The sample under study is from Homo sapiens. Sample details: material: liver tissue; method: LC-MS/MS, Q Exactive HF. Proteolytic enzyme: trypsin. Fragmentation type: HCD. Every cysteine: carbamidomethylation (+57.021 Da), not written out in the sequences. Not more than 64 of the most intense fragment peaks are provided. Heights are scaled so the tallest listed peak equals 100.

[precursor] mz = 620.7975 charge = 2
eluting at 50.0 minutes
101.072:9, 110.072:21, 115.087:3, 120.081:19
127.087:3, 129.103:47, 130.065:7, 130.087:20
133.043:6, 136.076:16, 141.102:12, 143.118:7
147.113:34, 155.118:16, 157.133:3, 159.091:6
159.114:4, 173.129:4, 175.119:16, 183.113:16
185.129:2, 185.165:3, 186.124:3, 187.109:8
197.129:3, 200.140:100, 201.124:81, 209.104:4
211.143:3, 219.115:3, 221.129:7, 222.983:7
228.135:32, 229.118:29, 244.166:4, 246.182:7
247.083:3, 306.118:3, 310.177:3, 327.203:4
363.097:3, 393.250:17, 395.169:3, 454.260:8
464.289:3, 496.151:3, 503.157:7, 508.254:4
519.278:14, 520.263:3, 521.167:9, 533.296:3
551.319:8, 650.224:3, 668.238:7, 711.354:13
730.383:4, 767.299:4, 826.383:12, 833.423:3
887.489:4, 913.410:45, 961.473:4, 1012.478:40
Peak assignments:
y1 147.113
y2 246.182
y3 393.250
y4 464.289
y5 551.319
y6 711.354
y7 826.383
y8 913.410
y9 1012.478
b2 229.118
y1-H2O 129.103
y1-NH3 130.087
b3-H2O 310.177
a2 201.124
int VS-CO 159.114
int VS 187.109
int AF 219.115
int SDC 363.097
Imm-F 120.081
Imm-C(cam) 133.043
Peptide candidates: {"N[Deamidated]IVSDCSAFVK": "very strong, 98%"}
Elemental formula: C53H85N13O19S | Backbone bonds with an ion: 9 of 10 | Species: Homo sapiens